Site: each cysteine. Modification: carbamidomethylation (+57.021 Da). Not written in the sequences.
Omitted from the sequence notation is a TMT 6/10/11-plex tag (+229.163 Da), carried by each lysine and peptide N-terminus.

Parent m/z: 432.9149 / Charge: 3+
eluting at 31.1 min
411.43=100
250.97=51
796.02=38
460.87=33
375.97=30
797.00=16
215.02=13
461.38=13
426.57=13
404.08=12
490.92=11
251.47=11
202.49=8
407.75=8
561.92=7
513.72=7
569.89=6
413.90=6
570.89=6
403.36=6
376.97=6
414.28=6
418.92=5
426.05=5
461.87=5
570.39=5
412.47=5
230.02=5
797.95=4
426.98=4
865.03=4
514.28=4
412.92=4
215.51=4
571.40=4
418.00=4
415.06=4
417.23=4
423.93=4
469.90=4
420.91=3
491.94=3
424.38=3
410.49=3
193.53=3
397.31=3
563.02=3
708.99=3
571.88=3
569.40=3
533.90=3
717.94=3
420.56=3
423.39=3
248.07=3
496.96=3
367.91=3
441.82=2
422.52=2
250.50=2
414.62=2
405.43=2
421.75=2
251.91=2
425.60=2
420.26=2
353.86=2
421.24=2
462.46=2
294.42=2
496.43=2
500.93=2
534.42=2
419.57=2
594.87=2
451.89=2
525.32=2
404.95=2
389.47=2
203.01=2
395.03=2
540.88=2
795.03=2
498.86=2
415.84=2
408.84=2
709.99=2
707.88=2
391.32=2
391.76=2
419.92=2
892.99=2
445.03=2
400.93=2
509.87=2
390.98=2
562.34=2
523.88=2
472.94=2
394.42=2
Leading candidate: RDSFAN[Deamidated]K
Estimated probability: 0.90
Not ruled out: none found
Monoisotopic mass: 1295.7239 Da; Precursor error: -0.8 ppm; Matched intensity: 35%; Protein match: Leucine-rich glioma-inactivated protein 1 (LGI1, O95970); Neutral mass: 1295.723 Da; Order not fixed by the main ion series: R1-D2, F4-A5
Ion assignments:
mz,ion
375.97,y1
490.92,y2
708.99,y4
796.02,y5
500.93,b2
250.97,b2(2+)
404.08,b5(2+)
460.87,b6(2+)
426.57,p-H2O(3+)
376.97,y1 isotope
491.94,y2 isotope
709.99,y4 isotope
797.00,y5 isotope

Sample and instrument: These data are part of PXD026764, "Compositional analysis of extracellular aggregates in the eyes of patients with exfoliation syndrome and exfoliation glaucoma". The biological material was derived from Homo sapiens. Conditions of this sample: material: lens capsule; fraction: 21% acetonitrile elution step. The sample was digested using trypsin. Setup: Orbitrap Fusion, CID. Fragment masses are of low resolution, good to about 0.5 m/z.